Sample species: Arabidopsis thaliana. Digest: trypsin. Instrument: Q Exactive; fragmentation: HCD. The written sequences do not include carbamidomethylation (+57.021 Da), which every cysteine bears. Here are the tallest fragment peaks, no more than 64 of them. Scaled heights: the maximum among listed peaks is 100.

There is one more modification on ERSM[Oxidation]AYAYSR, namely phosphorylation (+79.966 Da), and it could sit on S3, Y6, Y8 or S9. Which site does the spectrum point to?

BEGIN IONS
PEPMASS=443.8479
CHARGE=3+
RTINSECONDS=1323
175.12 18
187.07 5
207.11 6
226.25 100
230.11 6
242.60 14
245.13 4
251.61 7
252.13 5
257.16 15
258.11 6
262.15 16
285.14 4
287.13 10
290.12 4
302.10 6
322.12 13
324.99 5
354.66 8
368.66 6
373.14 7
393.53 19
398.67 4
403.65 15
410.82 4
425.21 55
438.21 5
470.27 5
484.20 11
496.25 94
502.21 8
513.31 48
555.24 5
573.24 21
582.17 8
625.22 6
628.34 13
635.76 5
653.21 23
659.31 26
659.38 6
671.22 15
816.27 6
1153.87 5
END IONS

Modification at S3 explains y5 at 659.31 and b5 at 671.22; modification at Y6 does not. Looking at y3 at 425.21, y4 at 496.25 and y5 at 659.31, the match is with S3, not with Y8. Supporting ion data: y3 at 425.21, y4 at 496.25 and y5 at 659.31. Fit: S3, not S9. S3 carries the modification: ERS[Phospho]M[Oxidation]AYAYSR.

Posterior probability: 0.99
Identified fragments: 175.12 (y1), 262.15 (y2), 425.21 (y3), 496.25 (y4), 659.31 (y5), 671.22 (b5), 245.13 (y2-NH3), 502.21 (b4-H3PO4), 582.17 (b4-H2O), 251.61 (b4-H3PO4²⁺), 573.24 (b5-H3PO4), 653.21 (b5-H2O), 287.13 (b5-H3PO4²⁺), 816.27 (b6-H2O), 368.66 (b6-H3PO4²⁺)